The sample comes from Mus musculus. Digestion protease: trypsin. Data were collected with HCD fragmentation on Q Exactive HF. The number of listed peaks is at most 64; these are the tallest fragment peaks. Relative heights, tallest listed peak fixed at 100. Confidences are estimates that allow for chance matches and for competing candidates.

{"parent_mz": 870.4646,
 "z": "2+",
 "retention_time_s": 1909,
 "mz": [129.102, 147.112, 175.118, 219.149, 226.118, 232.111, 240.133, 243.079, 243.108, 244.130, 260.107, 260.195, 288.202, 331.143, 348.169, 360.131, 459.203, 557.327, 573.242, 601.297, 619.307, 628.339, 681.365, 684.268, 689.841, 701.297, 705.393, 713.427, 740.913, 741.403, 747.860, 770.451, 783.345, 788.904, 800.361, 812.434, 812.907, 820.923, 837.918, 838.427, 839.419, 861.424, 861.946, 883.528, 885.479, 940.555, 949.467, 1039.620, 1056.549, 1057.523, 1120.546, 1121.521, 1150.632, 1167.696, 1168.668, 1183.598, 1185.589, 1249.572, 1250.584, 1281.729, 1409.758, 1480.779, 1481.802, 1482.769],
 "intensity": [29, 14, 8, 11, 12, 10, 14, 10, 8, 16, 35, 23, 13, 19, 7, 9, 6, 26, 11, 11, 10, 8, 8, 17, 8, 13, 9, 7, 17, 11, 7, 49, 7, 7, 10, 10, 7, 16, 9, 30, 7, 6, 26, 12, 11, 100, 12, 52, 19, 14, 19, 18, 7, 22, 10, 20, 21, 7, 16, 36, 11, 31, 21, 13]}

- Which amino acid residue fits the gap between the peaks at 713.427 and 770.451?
  Gap 57.024: glycine (G), residue mass 57.021.

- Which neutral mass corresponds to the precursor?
  1738.915 Da, found by subtracting 1.00728 from the m/z and multiplying the difference by 2.

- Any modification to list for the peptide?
  Yes. To be listed: carbamidomethylation on C2.

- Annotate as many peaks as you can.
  {"y(1)": 147.11, "y(2)": 260.20, "y(5)": 557.33, "y(6)": 713.43, "y(7)": 770.45, "y(8)": 883.53, "y(9)": 940.56, "y(10)": 1039.62, "y(11)": 1167.70, "y(12)": 1281.73, "y(13)++": 705.39, "y(14)++": 740.91, "y(15)++": 820.92, "b(2)": 260.11, "b(3)": 331.14, "b(4)": 459.20, "b(5)": 573.24, "b(6)": 701.30, "b(7)": 800.36, "b(11)": 1183.60, "y(1)-H2O": 129.10, "b(6)-NH3": 684.27, "b(7)-NH3": 783.35, "b(15)-NH3++": 788.90, "a(2)": 232.11, "prec-NH3++": 861.95, "internal QN": 243.11, "internal C[+57.0215]AQ": 360.13}

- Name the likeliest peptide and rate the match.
  VC[+57.0215]AQNQVGIGRPAELK
Confidence: 0.99
Next best: none close

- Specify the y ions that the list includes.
  y1, y2, y5, y6, y7, y8, y9, y10, y11, y12, y13, y14 and y15.